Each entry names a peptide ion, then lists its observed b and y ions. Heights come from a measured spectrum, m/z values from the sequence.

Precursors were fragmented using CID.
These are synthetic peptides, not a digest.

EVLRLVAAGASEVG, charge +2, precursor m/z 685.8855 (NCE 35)
1) 342.202 = 30 <b3>
2) 391.182 = 60 <y4>
3) 426.769 = 80 <b8 2+>
4) 455.279 = 80 <b9 2+>
5) 462.219 = 20 <y5>
6) 490.798 = 80 <b10 2+>
7) 498.303 = 100 <b4>
8) 515.288 = 50 <y11 2+>
9) 519.241 = 130 <y6>
10) 534.314 = 30 <b11 2+>
11) 571.830 = 50 <y12 2+>
12) 590.278 = 549 <y7>
13) 598.835 = 649 <b12 2+>
14) 611.388 = 410 <b5>
15) 621.364 = 20 <y13 2+>
16) 648.370 = 999 <b13 2+>
17) 661.315 = 270 <y8>
18) 710.456 = 350 <b6>
19) 760.384 = 30 <y9>
20) 781.493 = 270 <b7>
21) 852.530 = 310 <b8>
22) 873.468 = 10 <y10>
23) 909.552 = 50 <b9>
24) 980.589 = 230 <b10>
25) 1029.569 = 10 <y11>
26) 1067.621 = 50 <b11>
27) 1196.663 = 170 <b12>

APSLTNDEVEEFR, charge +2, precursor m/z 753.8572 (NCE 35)
1) 256.129 = 50 <b3>
2) 322.187 = 280 <y2>
3) 369.213 = 70 <b4>
4) 451.230 = 200 <y3>
5) 470.261 = 60 <b5>
6) 569.754 = 40 <y9 2+>
7) 580.273 = 410 <y4>
8) 584.304 = 50 <b6>
9) 626.296 = 30 <y10 2+>
10) 669.812 = 50 <y11 2+>
11) 679.341 = 310 <y5>
12) 699.331 = 140 <b7>
13) 718.339 = 789 <y12 2+>
14) 808.384 = 370 <y6>
15) 828.373 = 50 <b8>
16) 923.411 = 390 <y7>
17) 927.442 = 110 <b9>
18) 1037.453 = 719 <y8>
19) 1056.484 = 80 <b10>
20) 1138.501 = 999 <y9>
21) 1185.527 = 140 <b11>
22) 1251.585 = 240 <y10>
23) 1332.595 = 30 <b12>
24) 1338.617 = 360 <y11>

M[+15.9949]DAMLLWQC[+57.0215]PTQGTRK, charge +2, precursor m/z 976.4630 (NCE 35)
1) 461.283 = 100 <y4>
2) 578.231 = 50 <b5>
3) 589.342 = 100 <y5>
4) 687.851 = 100 <y11 2+>
5) 691.315 = 100 <b6>
6) 787.442 = 350 <y7>
7) 809.913 = 100 <y13 2+>
8) 845.432 = 999 <y14 2+>
9) 877.395 = 100 <b7>
10) 903.410 = 150 <b15 2+>
11) 947.473 = 599 <y8>
12) 1005.453 = 50 <b8>
13) 1075.531 = 350 <y9>
14) 1165.484 = 100 <b9>
15) 1261.611 = 649 <y10>
16) 1262.537 = 350 <b10>
17) 1374.695 = 300 <y11>
18) 1487.779 = 100 <y12>
19) 1491.643 = 50 <b12>

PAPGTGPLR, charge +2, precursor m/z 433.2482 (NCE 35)
1) 169.097 = 140 <b2>
2) 175.119 = 20 <y1>
3) 349.203 = 999 <y7 2+>
4) 385.256 = 60 <y3>
5) 424.219 = 300 <b5>
6) 442.277 = 20 <y4>
7) 543.325 = 20 <y5>
8) 600.346 = 20 <y6>
9) 697.399 = 470 <y7>